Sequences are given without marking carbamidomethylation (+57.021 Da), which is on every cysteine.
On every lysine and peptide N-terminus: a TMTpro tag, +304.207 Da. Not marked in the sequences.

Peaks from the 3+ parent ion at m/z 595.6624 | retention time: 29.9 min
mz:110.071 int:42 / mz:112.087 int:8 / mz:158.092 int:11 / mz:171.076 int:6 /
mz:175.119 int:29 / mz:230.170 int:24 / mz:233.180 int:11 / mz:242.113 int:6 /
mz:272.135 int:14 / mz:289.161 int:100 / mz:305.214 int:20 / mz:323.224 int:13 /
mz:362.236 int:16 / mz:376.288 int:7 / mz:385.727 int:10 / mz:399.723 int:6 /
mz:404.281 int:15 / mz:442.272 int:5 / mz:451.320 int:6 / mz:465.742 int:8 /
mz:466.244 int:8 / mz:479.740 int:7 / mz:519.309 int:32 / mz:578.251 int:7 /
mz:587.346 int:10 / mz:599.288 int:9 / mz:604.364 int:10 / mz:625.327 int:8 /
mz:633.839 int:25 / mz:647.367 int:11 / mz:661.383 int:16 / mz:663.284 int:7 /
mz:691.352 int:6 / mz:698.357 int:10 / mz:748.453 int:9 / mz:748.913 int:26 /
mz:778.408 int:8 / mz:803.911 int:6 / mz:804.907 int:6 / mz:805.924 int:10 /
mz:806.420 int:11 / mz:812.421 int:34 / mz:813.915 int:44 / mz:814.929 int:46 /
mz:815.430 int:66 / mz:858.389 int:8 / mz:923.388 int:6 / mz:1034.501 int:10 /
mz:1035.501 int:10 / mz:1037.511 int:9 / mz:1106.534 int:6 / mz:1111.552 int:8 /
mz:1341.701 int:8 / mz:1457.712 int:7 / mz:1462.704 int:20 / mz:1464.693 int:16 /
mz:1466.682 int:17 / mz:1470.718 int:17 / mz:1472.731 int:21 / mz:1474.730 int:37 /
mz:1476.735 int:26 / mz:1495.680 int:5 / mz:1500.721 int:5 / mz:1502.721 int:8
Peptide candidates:
- VDQAGKSSDNR, near certain
Chemical formula: C61[13C]14H127N19[15N]4O26
Calculated monoisotopic mass: 1783.9674 Da
Matched intensity: 32%
Cleavages seen: 6 of 10
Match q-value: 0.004
Precursor neutral mass: 1783.965 Da
Residues the ladder does not order: A4-K6, S7-D9
Explained peaks: y1 at 175.119 | y2 at 289.161 | y5 at 578.251 | y9++ at 633.839 | y10++ at 691.352 | b1 at 404.281 | b2 at 519.309 | b3 at 647.367 | b6++ at 604.364 | b9++ at 748.913 | y1-NH3 at 158.092 | y2-NH3 at 272.135 | y9-NH3++ at 625.327 | a1 at 376.288 | immonium R-NH3 at 112.087 | tag ion at 305.214

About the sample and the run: Organism(s): Homo sapiens. The digest was prepared with trypsin. Instrument: Orbitrap Exploris 480 (fragmentation by HCD).